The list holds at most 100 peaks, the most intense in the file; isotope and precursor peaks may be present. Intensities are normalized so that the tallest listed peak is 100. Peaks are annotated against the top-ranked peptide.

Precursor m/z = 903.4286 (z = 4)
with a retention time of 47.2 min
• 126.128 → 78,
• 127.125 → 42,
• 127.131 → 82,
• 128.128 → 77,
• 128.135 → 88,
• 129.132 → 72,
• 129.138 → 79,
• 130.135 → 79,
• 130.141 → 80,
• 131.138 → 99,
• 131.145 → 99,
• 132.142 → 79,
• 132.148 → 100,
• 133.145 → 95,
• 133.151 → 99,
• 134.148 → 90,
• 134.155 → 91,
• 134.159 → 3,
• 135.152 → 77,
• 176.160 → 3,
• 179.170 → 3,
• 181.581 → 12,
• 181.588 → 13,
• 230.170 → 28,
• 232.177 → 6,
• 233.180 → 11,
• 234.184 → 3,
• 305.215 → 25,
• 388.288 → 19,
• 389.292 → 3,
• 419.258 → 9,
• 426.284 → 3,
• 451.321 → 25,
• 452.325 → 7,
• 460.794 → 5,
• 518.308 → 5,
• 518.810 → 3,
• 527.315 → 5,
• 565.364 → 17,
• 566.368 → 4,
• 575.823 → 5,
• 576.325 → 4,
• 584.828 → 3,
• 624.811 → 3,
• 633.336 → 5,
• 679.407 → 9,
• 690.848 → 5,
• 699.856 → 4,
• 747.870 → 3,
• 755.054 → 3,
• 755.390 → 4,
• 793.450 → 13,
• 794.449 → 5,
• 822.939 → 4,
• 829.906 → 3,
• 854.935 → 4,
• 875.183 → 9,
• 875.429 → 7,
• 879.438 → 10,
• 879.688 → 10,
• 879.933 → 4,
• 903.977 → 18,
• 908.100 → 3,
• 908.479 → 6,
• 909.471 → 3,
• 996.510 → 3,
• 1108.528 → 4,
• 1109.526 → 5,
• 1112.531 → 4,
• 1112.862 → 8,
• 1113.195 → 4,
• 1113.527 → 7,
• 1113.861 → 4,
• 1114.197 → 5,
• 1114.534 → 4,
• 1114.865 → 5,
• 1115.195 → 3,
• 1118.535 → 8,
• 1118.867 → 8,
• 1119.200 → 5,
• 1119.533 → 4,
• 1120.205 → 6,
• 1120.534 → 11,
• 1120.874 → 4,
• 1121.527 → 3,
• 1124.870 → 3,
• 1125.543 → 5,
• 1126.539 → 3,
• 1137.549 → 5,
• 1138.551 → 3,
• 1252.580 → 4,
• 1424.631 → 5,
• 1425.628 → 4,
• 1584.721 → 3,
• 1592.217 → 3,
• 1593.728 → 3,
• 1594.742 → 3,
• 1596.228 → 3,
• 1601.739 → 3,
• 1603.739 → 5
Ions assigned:
mz,ion
451.321,y1 +K(+304.21)
565.364,y2 +N
679.407,y3 +N
793.450,y4 +N
908.479,y5 +D
419.258,b1 +(+304.21)-N
426.284,b2 2+ +K(+304.21)
624.811,b5 2+ +S(+79.97)DD
460.794,b3-H3PO4 2+
518.308,b4-H3PO4 2+
575.823,b5-H3PO4 2+
633.336,b6-H3PO4 2+
690.848,b7-H3PO4 2+
747.870,b8-H3PO4 2+
305.215,tag ion
126.128,tag reporter
127.125,tag reporter
127.131,tag reporter
128.128,tag reporter
128.135,tag reporter
129.132,tag reporter
129.138,tag reporter
130.135,tag reporter
130.141,tag reporter
131.138,tag reporter
131.145,tag reporter
132.142,tag reporter
132.148,tag reporter
133.145,tag reporter
133.151,tag reporter
134.148,tag reporter
134.155,tag reporter
134.159,tag reporter
135.152,tag reporter
452.325,y1 13C
518.810,b4-H3PO4 2+ 13C
566.368,y2 13C
576.325,b5-H3PO4 2+ 13C
794.449,y4 13C
Call: (+304.21)-NK(+304.21)S(+79.97)DDDDNYK(+304.21)GDDNNDNNNK(+304.21) (confident, 99%)
PTMs: a TMTpro tag on the N-terminus, a TMTpro tag on K2, phosphorylation on S3, a TMTpro tag on K10 and a TMTpro tag on K20; Elemental formula: C120[13C]28H233N34[15N]8O59P; Calculated mass: 3609.6963 Da; Error: -3.0 ppm; Bonds covered: 8 of 19; Protein match: Pre-mRNA-processing-splicing factor 8, putative (PF3D7_0405400, Q8I1X5); Residues the ladder does not order: S3-D5, D6-N15

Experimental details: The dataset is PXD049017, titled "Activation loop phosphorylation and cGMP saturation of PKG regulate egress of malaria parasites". Source species: Plasmodium falciparum 3D7. Recorded for this sample: strain: 3D7; material: schizonts; treatment: compound 2 for 2 h then washout for 15 min; extract: phosphopeptides (SMOAC TiO2 and Fe-NTA), high pH reversed-phase fraction; tmt mix: PKG-GFP control, pkg T695A and pkg T695E lines (rapamycin treated), 3 biological x 2 technical replicates; fraction: 4. Protease for the digest: trypsin. Spectra were recorded on Orbitrap Eclipse using HCD fragmentation.